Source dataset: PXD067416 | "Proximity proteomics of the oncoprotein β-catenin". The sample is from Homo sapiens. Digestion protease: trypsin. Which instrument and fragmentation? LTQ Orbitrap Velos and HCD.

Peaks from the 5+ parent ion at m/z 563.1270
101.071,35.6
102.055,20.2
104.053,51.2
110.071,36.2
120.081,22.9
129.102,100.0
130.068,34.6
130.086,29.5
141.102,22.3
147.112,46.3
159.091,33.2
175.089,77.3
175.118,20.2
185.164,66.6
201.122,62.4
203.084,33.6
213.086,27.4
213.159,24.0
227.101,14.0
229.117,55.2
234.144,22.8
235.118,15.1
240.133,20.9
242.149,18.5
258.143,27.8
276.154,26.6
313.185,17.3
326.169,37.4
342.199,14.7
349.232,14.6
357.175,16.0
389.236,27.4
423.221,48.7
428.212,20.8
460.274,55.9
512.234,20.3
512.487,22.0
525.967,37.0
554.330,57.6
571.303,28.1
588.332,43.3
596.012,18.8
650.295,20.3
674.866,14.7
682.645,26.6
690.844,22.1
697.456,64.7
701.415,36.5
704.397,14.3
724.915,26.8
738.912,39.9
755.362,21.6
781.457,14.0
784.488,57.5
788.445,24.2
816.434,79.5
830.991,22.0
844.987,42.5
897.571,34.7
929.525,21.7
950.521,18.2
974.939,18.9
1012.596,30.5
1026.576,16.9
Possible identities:
- VLKDLPRVEGRPGASLPPLDLQALEK, probability 0.99
Chemical formula: C126H215N35O37
Calculated mass: 2810.6018 Da
Precursor error: -1.1 ppm
Intensity explained: 50%
Bonds covered: 13 of 25
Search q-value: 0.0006
Protein's organism: Homo sapiens
Measured neutral mass: 2810.599 Da
Interpreted peaks: 129.102 (y1-H2O) | 816.434 (y7) | 185.164 (a2) | 554.330 (b10 2+) | 460.274 (y4) | 423.221 (int(PPLD)) | 147.112 (y1) | 588.332 (y5) | 844.987 (b16 2+) | 326.169 (int(DLP)) | 525.967 (b15 3+) | 701.415 (y6) | 101.071 (imm. Q) | 130.068 (y2-NH3 2+) | 130.086 (y1-NH3) | 571.303 (y5-NH3) | 258.143 (y2-H2O) | 389.236 (y3) | 276.154 (y2) | 788.445 (b15 2+) | 213.159 (b2) | 929.525 (y8) | 428.212 (int(DLQA)) | 102.055 (imm. E) | 596.012 (b17 3+) | 313.185 (int(LQA)) | 1026.576 (y9) | 357.175 (int(DLQ)) | 704.397 (b20 3+)
Looks chimeric with: IDISPVLLQK/2 at m/z 563.35, with 229.117 (b2) | 342.199 (b3) | 697.456 (y6) | 784.488 (y7) | 897.571 (y8) | 1012.596 (y9)